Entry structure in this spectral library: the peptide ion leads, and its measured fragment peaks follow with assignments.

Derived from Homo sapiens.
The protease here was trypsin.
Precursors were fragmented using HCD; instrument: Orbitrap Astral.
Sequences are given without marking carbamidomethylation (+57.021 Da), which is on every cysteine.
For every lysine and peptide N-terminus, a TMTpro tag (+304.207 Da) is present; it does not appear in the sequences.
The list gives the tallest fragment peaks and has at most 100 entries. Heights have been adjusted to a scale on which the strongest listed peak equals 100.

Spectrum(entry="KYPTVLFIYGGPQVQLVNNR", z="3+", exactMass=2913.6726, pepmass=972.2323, mz=[115.086, 159.077, 174.153, 177.104, 188.137, 189.822, 192.076, 193.060, 198.086, 198.125, 199.071, 199.107, 200.142, 210.143, 215.142, 224.116, 232.175, 243.134, 243.879, 244.091, 266.076, 301.113, 327.201, 340.172, 396.186, 396.226, 400.237, 403.213, 415.200, 433.254, 452.324, 453.337, 492.184, 497.233, 505.291, 527.217, 540.315, 549.844, 577.866, 579.352, 580.381, 582.397, 584.314, 585.386, 599.376, 635.347, 641.918, 646.911, 655.917, 666.531, 692.458, 708.532, 717.320, 722.216, 729.456, 738.515, 740.448, 743.412, 750.413, 763.371, 777.411, 853.532, 867.540, 900.588, 905.546, 919.520, 954.515, 964.021, 1024.496, 1042.631, 1067.608, 1093.053, 1101.948, 1103.609, 1124.613, 1125.607, 1134.521, 1153.545, 1181.652, 1182.640, 1197.752, 1234.607, 1242.597, 1274.715, 1328.688, 1344.685, 1416.889, 1458.806, 1493.745, 1550.892, 1645.823, 1783.925], intensity=[6.7, 8.9, 7.1, 4.6, 4.7, 11.3, 7.6, 7.7, 13.0, 9.2, 6.3, 13.6, 7.9, 6.8, 10.1, 7.4, 8.9, 10.0, 10.4, 4.9, 8.8, 6.8, 7.3, 4.6, 5.8, 7.2, 4.8, 12.8, 12.6, 5.3, 15.2, 3.9, 5.7, 5.5, 12.3, 16.0, 3.5, 61.2, 16.7, 13.5, 12.4, 6.0, 15.8, 16.4, 67.8, 4.9, 7.3, 17.1, 100.0, 13.3, 3.8, 7.3, 10.4, 13.0, 75.4, 12.9, 5.1, 12.0, 26.3, 8.4, 9.9, 3.7, 10.1, 8.9, 4.1, 4.9, 7.9, 10.8, 15.4, 11.1, 8.8, 19.6, 8.4, 7.7, 7.8, 21.4, 5.3, 8.3, 23.1, 10.2, 9.8, 9.2, 9.0, 8.5, 10.3, 11.8, 18.3, 9.2, 7.8, 16.9, 7.6, 11.8], ann=["", "", "", "", "", "", "", "", "", "", "", "", "", "", "", "", "", "", "", "", "", "", "int(LVN)", "", "", "", "", "y3", "", "", "", "", "", "", "", "", "", "b4++", "", "", "", "", "", "", "b5++", "", "", "b6-H2O++", "b6++", "", "", "", "", "", "b7++", "", "", "y6", "", "", "", "", "b9++", "b2", "", "", "", "", "", "", "y9", "", "", "", "y10", "", "", "", "y11", "", "b5", "", "", "", "", "y12", "", "", "", "", "", ""])
ID confidence: 99%

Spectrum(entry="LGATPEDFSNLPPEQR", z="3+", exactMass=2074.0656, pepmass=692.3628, mz=[112.087, 120.080, 175.119, 199.107, 202.083, 217.081, 225.136, 227.104, 230.169, 232.176, 235.108, 240.099, 244.093, 265.642, 270.107, 288.119, 297.154, 303.177, 305.214, 307.678, 313.666, 323.231, 333.188, 342.129, 347.219, 355.164, 367.194, 387.186, 390.302, 418.297, 420.244, 421.248, 424.718, 428.246, 443.199, 448.212, 451.320, 452.213, 458.763, 462.214, 469.241, 475.320, 479.264, 529.271, 546.356, 566.292, 576.225, 580.360, 592.336, 598.389, 599.006, 603.384, 605.363, 608.316, 609.297, 609.987, 619.414, 626.323, 629.400, 637.420, 646.401, 647.405, 658.314, 660.332, 662.363, 664.377, 678.822, 685.357, 686.341, 686.698, 688.048, 688.424, 690.274, 696.350, 702.375, 725.379, 727.426, 739.386, 784.455, 825.444, 845.502, 850.953, 853.450, 866.471, 873.504, 875.480, 888.206, 929.440, 940.483, 951.443, 961.006, 973.497, 988.530, 1071.531, 1135.591, 1194.641, 1205.622, 1416.152, 1527.735, 1540.192], intensity=[5.5, 37.7, 10.1, 5.9, 9.3, 7.9, 4.2, 10.6, 5.5, 3.7, 6.3, 4.9, 5.0, 4.7, 19.7, 27.9, 5.9, 30.0, 8.3, 3.8, 23.4, 6.5, 12.1, 57.3, 5.4, 5.1, 6.6, 10.5, 4.5, 18.0, 4.1, 6.6, 4.9, 7.0, 3.9, 6.1, 12.1, 6.1, 3.7, 4.7, 5.8, 9.8, 5.0, 17.8, 41.9, 8.9, 4.3, 6.6, 3.6, 13.5, 5.0, 5.0, 4.6, 4.6, 16.8, 4.4, 7.3, 100.0, 8.7, 4.0, 4.6, 94.4, 3.9, 7.8, 5.2, 3.9, 5.4, 4.6, 6.8, 5.1, 3.7, 8.3, 5.2, 6.2, 4.2, 11.5, 7.7, 7.7, 7.4, 4.8, 4.7, 4.0, 10.6, 4.4, 8.6, 4.8, 10.9, 5.1, 8.0, 4.5, 8.5, 4.9, 21.6, 5.1, 6.9, 4.1, 4.0, 17.2, 7.6, 4.3], ann=["immonium R-NH3", "immonium F", "y1", "int(TP)", "int(SN)", "", "", "int(PE)", "", "", "int(FS)", "", "", "", "", "", "", "y2", "cleaved tag", "", "y5++", "", "", "int(PED)", "", "", "", "", "a1", "b1", "", "", "", "", "", "", "", "int(PPEQ)", "", "", "", "b2", "", "y4", "b3", "", "int(PEDFS)", "", "", "", "", "", "", "y5-H2O", "y5-NH3", "", "", "y5", "b4-H2O", "", "", "b4", "", "", "", "", "", "", "", "", "", "", "int(PEDFSN)", "", "", "", "", "", "", "", "a6", "", "y7", "", "b6", "", "", "", "y8", "", "", "", "b7", "", "b8", "", "", "", "", ""])
ID confidence: 99%

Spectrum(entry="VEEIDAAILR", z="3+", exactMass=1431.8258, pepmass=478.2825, mz=[110.071, 113.070, 115.086, 156.113, 157.133, 158.092, 159.076, 159.091, 175.119, 176.160, 187.071, 197.132, 199.179, 201.123, 201.147, 213.086, 215.138, 225.122, 228.171, 229.117, 230.115, 231.098, 233.178, 248.193, 256.165, 258.109, 259.091, 271.176, 288.204, 290.676, 294.146, 304.669, 305.215, 340.151, 343.198, 353.187, 370.217, 371.192, 374.230, 376.289, 401.284, 404.283, 411.184, 421.789, 425.197, 426.740, 445.744, 450.260, 451.322, 455.304, 472.323, 482.222, 487.895, 498.384, 505.332, 516.776, 532.334, 533.322, 543.361, 550.387, 553.350, 560.335, 560.381, 562.667, 616.360, 623.821, 634.374, 640.370, 641.361, 641.826, 644.355, 657.914, 658.386, 661.363, 661.479, 662.369, 683.351, 684.912, 688.358, 695.364, 753.458, 771.472, 775.451, 781.075, 787.926, 796.444, 806.053, 817.939, 855.178, 882.509, 889.476, 890.479, 956.519, 956.828, 961.518, 1038.299, 1225.267, 1369.624, 1379.643, 1441.870], intensity=[3.1, 1.8, 1.7, 1.5, 2.8, 1.9, 11.3, 1.5, 27.1, 2.3, 6.1, 2.2, 3.0, 2.0, 2.2, 1.6, 2.9, 2.6, 3.0, 9.8, 1.6, 4.1, 1.5, 1.5, 3.2, 9.2, 1.5, 12.0, 6.2, 3.5, 1.9, 1.7, 11.5, 2.2, 2.0, 2.4, 5.2, 11.9, 2.9, 9.4, 25.0, 47.5, 1.5, 1.7, 1.5, 3.7, 4.7, 1.5, 2.6, 2.9, 45.2, 4.3, 2.8, 2.4, 3.2, 1.9, 1.8, 52.1, 54.4, 2.5, 2.0, 3.7, 1.5, 3.7, 1.8, 1.7, 6.8, 6.0, 5.2, 6.5, 7.9, 5.1, 73.7, 6.3, 3.6, 100.0, 2.3, 2.3, 3.1, 3.0, 2.0, 12.9, 14.5, 4.7, 3.6, 1.7, 2.5, 2.2, 7.0, 2.5, 2.1, 20.4, 9.8, 12.4, 7.2, 6.0, 4.6, 2.9, 4.3, 8.1], ann=["", "", "", "", "", "y1-NH3", "int(DA-CO)", "", "y1", "", "int(DA)", "", "", "int(ID-CO)", "y3++", "", "", "", "", "int(ID)", "", "int(EE-CO)", "", "", "int(AAI)", "int(DAA)", "int(EE)", "y2-NH3", "y2", "", "", "", "cleaved tag", "", "", "", "", "int(IDAA)", "", "a1", "y3", "b1", "", "", "", "", "", "", "", "", "y4", "", "", "", "a2", "", "", "b2", "y5", "", "", "", "", "", "", "", "a3", "", "y6-NH3", "", "b3-H2O", "", "y6", "", "", "b3", "", "", "", "", "y7-H2O", "y7", "b4", "", "", "", "", "", "", "y8-H2O", "", "b5", "", "", "b6", "", "", "", "", ""])
ID confidence: 99%

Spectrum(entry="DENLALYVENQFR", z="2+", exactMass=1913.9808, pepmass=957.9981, mz=[110.072, 112.087, 115.087, 120.080, 140.357, 158.091, 175.118, 185.128, 201.124, 205.118, 229.119, 230.171, 240.098, 243.110, 248.139, 258.123, 275.144, 286.103, 296.162, 302.108, 326.144, 348.194, 354.142, 366.141, 369.233, 375.217, 400.131, 428.213, 433.272, 434.162, 437.732, 453.333, 456.185, 475.194, 480.771, 488.212, 489.182, 494.227, 494.755, 495.220, 519.345, 545.231, 551.307, 553.799, 564.286, 573.269, 578.293, 580.367, 584.074, 588.280, 591.151, 635.332, 649.401, 663.323, 672.294, 683.309, 693.335, 760.317, 774.809, 776.408, 778.397, 783.350, 792.397, 797.398, 803.444, 808.420, 825.308, 847.446, 849.851, 861.932, 870.953, 955.463, 977.479, 994.539, 1081.583, 1115.594, 1123.601, 1124.003, 1124.520, 1139.584, 1140.569, 1191.562, 1195.587, 1244.637, 1279.620, 1288.596, 1366.711, 1448.718, 1465.755, 1478.720, 1495.758, 1610.780, 1735.865, 1736.832, 1741.825, 1753.857, 1756.865, 1759.883, 1760.858, 1831.964], intensity=[31.3, 54.3, 23.8, 24.2, 19.7, 41.9, 55.9, 21.5, 15.3, 13.8, 14.2, 38.4, 15.6, 21.5, 20.4, 18.0, 20.6, 13.7, 14.0, 23.4, 20.9, 21.1, 36.2, 21.7, 17.6, 22.7, 16.2, 21.1, 18.8, 18.1, 17.1, 19.4, 14.2, 17.3, 27.7, 14.2, 16.2, 13.9, 24.6, 16.0, 30.5, 14.7, 13.4, 16.5, 84.2, 14.8, 22.0, 19.4, 14.3, 17.3, 15.2, 37.0, 22.0, 36.0, 16.3, 17.7, 32.6, 14.0, 21.0, 98.9, 14.1, 15.6, 22.4, 20.2, 14.0, 33.6, 15.4, 89.3, 20.0, 14.0, 17.1, 49.1, 34.9, 21.4, 16.7, 14.1, 45.8, 16.9, 40.0, 35.4, 14.1, 16.2, 14.5, 16.0, 19.0, 18.3, 19.9, 14.0, 13.9, 15.7, 34.4, 18.6, 16.7, 26.5, 41.7, 100.0, 61.1, 79.6, 42.1, 14.6], ann=["", "immonium R-NH3", "", "immonium F", "", "y1-NH3", "y1", "", "", "", "", "", "", "", "", "", "", "", "", "", "", "int(ALY)", "", "", "", "", "", "int(ENLA)", "", "", "", "", "", "", "", "", "", "", "", "", "", "", "", "", "y4", "", "", "", "", "", "", "a3", "", "b3", "", "", "y5", "", "", "b4", "", "", "y6", "", "", "", "", "b5", "", "", "", "y7", "", "", "", "", "b7", "", "", "y9", "", "", "", "", "", "", "y11", "b10-NH3", "b10", "y12-NH3", "y12", "", "", "", "", "", "", "", "", ""])
ID confidence: 99%